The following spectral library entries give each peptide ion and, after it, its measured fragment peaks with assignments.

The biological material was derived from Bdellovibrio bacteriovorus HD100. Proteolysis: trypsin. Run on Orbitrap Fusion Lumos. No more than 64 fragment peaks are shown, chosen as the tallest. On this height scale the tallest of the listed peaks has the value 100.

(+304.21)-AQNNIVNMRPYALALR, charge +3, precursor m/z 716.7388
175.118 20 y(1)
226.822 13
229.094 1
230.171 2
243.110 1
271.176 3 y(2)-NH3
288.203 1 y(2)
305.216 2 tag ion
332.160 2 PYA internal
342.214 2 y(3)-NH3
344.192 2
348.257 1 a(1)
359.239 3 y(3)
366.701 7
376.252 7 b(1)
402.242 1 y(7) 2+
409.246 1
423.243 3
451.320 2
472.324 2 y(4)
504.310 5 b(2)
516.283 2 PYALA internal
543.361 2 y(5)
545.812 2 y(9) 2+
618.352 5 b(3)
673.374 3 b(9) 2+
697.055 1
708.909 2 y(12) 2+
711.065 4 p-NH3 3+
732.396 14 b(4)
803.477 24 y(7)
823.452 3
838.946 5 b(12) 2+
839.447 6 b(12) 2+ isotope
845.478 5 b(5)
886.980 3 y(15) 2+
887.479 6 y(15) 2+ isotope
895.487 5 b(13) 2+
895.989 8 b(13) 2+ isotope
986.024 14
994.035 36
994.536 100
997.045 51
1008.033 2
1008.533 5
1011.544 4
1073.589 4 y(9)-NH3
1170.609 1
1185.595 2
1187.632 15 y(10)-NH3
1199.601 1
1243.696 1
1244.695 1
1286.700 10 y(11)-NH3
1297.675 2
1400.783 2
1513.826 1 y(13)-NH3
1627.866 2 y(14)-NH3
1628.870 2 y(14)-NH3 isotope
1784.947 1
1785.984 2
1786.947 2
1790.971 2
1813.944 2
Posterior probability: 99%

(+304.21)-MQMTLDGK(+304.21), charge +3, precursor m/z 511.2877
187.144 11 TL-CO internal
201.122 3
215.084 5 MT-H2O internal
215.138 3 TL internal
226.817 20
226.833 3
230.170 5
233.095 3 MT internal
243.079 4
268.663 2
282.660 7
305.213 14 tag ion
326.116 6
330.165 4 TLD internal
343.142 3
375.703 4
381.187 6
388.286 3
389.699 7
390.192 5
398.704 6
404.282 2
408.260 10 a(1)
432.243 6
435.254 2
436.255 59 b(1)
451.320 22 y(1)
453.282 13
476.940 2
502.794 3
507.338 4
508.342 64 y(2)
536.320 9 a(2)
563.311 5
564.313 100 b(2)
605.359 12 y(3)-H2O
608.360 2
622.367 2
623.368 72 y(3)
667.359 9 a(3)
678.327 2 b(3)-NH3
695.353 42 b(3)
718.439 3 y(4)-H2O
736.451 16 y(4)
752.375 6
761.364 2
768.410 5 a(4)
778.389 28 b(4)-H2O
778.471 2
779.383 7
796.401 20 b(4)
810.468 2
819.496 2 y(5)-H2O
837.501 3 y(5)
1229.776 2
Posterior probability: 99%

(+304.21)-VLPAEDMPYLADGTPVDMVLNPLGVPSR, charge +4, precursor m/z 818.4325
226.821 22
233.128 37
261.123 71
269.186 10
312.154 19 PVD internal
332.196 20
342.176 7 y(3)-NH3
359.203 35 y(3)
360.190 100
363.217 10 y(7) 2+
366.238 11
374.206 12 PYL internal
404.282 19 b(1)
413.166 26 PAED internal
432.234 6
443.195 8 PVDM internal
445.280 14
451.319 34
465.266 12
473.274 34
515.292 21 y(5)
517.366 60 b(2)
529.301 13
537.350 5
538.351 58
542.264 6 PVDMV internal
560.269 7 PYLAD internal
574.321 5
602.316 24
628.370 24 y(6)
638.397 7
639.399 65
675.881 16
676.374 8
684.887 60
685.454 13 b(4)
700.329 6
718.335 6
725.428 53 y(7)
730.375 14
741.431 10
749.445 8
750.432 9
767.458 44
814.497 6 b(5)
831.427 5
839.471 30 y(8)
863.460 14
878.489 14
895.493 8
896.499 73
929.524 63 b(6)
952.555 26 y(9)
991.572 7
1008.580 8
1009.582 72
1029.486 6
1051.626 8 y(10)
1060.564 50 b(7)
1108.650 17
1182.660 7 y(11)
1297.685 9 y(12)
1368.767 28
1493.807 13 y(14)
Posterior probability: 99%

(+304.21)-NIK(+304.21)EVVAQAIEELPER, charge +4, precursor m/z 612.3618
119.251 6
120.081 13
142.493 7
212.336 6
226.812 32
226.827 100
227.102 10
228.101 5
231.113 11
239.095 9
258.770 5
299.062 10
322.218 6
355.070 18
356.071 24
357.067 37
365.233 11
376.299 6
384.188 11 y(3)-NH3
388.288 7
394.746 6
401.219 6 y(3)
408.742 19
418.299 5
422.740 9
451.321 20
467.273 13
482.826 12 b(3) 2+
491.052 5
514.300 6 y(4)
517.796 9
546.847 7
547.347 56 b(4) 2+
582.885 6
590.349 38
596.881 38 b(5) 2+
621.429 10
637.386 23
643.342 10 y(5)
646.357 6
646.413 30 b(6) 2+
681.933 16 b(7) 2+
703.433 47
745.455 7
745.964 13 b(8) 2+
750.469 6
772.383 19 y(6)
781.480 7 b(9) 2+
788.526 7
836.131 6
844.472 9
850.498 18
885.469 13 y(7)
915.515 9
933.546 12
954.304 6
956.502 10 y(8)
1247.384 6
1891.130 7
Posterior probability: 98%

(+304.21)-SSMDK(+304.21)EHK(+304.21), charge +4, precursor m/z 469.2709
221.103 3
226.811 7
226.826 35
230.170 4
233.181 6
267.108 6 EH internal
290.185 4
294.693 45 y(2) 2+
305.214 48 tag ion
350.209 7 y(3)-H2O 2+
359.214 5 y(3) 2+
383.914 8 y(4) 3+
388.288 48
392.247 14 b(1)
437.277 24
451.320 100 y(1)
479.279 36 b(2)
481.257 13
571.649 41
579.329 48 b(5) 2+
588.380 41 y(2)
610.319 17 b(3)
629.854 18
632.880 13 y(5) 2+
643.348 7
643.850 63 b(6) 2+
651.343 5
698.396 5 y(6) 2+
699.414 8 y(3)-H2O
717.422 13 y(3)
725.346 37 b(4)
767.888 12
776.398 25
781.415 11
782.421 14
783.416 17
996.510 4
1097.562 4
1125.548 5
1126.561 7
1131.578 6
1373.645 4
1390.654 8
1405.713 5
1407.943 3
1408.714 5
Posterior probability: 99%